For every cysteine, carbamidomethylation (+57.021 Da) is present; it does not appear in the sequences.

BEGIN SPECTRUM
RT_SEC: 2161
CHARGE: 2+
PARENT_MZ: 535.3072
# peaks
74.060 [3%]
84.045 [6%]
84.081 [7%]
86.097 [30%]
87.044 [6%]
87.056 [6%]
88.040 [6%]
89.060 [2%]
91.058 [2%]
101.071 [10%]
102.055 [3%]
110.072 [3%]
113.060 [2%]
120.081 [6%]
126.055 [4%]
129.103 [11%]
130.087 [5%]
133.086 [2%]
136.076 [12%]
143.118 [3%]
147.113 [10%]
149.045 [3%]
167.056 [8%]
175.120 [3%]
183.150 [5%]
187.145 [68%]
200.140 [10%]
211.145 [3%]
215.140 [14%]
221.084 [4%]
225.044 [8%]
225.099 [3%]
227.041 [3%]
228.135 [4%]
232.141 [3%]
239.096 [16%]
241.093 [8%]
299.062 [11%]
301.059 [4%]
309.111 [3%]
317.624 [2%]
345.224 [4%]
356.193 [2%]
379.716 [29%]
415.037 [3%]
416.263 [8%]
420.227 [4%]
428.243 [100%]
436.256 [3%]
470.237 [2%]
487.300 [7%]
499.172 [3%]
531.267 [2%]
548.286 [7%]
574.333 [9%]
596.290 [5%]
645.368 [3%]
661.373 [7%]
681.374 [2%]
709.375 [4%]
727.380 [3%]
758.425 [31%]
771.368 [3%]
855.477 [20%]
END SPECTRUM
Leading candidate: TLPPIQCLK
Conf.: high
Modified residues: only the fixed ones
Calculated mass: 1068.6002 Da
Share of listed intensity explained: 65%
Cleavages seen: 6 of 8
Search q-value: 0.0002
Neutral mass: 1068.600 Da
Order not shown by the fragments: T1-L2, C7-L8
Peak identities:
a(1) 74.06
immonium Q-NH3 84.05
immonium K-NH3 84.08
immonium L/I 86.10
immonium Q 101.07
y(1)-H2O 129.10
y(1)-NH3 130.09
y(1) 147.11
int(LP-CO) 183.15
a(2) 187.15
int(LP) 211.15
b(2) 215.14
y(6)^2+ 379.72
y(3) 420.23
y(7)^2+ 428.24
int(PPIQ) 436.26
y(4) 548.29
int(PPIQC) 596.29
y(5) 661.37
int(PPIQCL) 709.38
y(6) 758.43
y(7) 855.48

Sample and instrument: Experimental condition: organism: Arabidopsis thaliana; strain: Columbia; material: submerged culture medium; genotype: wild type; medium: B5 liquid medium with 1% sucrose; extract: Lys-C/trypsin digest. Proteolysis was carried out with trypsin. Mass spectrometer: Q Exactive. Fragmentation method: HCD.